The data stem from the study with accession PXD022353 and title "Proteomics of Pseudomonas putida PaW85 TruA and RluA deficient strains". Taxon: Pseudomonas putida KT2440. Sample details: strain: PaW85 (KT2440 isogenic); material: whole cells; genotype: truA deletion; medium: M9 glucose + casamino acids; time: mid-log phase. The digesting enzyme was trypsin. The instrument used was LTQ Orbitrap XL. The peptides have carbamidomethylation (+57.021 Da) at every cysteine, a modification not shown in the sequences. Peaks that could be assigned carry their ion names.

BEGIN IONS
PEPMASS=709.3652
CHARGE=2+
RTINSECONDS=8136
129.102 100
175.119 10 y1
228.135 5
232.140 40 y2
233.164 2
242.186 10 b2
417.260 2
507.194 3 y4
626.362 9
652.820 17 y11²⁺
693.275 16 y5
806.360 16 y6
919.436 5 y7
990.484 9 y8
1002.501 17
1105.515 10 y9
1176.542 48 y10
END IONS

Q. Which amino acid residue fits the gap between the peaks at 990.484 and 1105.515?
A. The residue matching the gap of 115.031 is aspartate (D), residue mass 115.027.

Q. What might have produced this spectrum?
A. IKADALLWCN[Deamidated]GR, secure

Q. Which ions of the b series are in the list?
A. b2.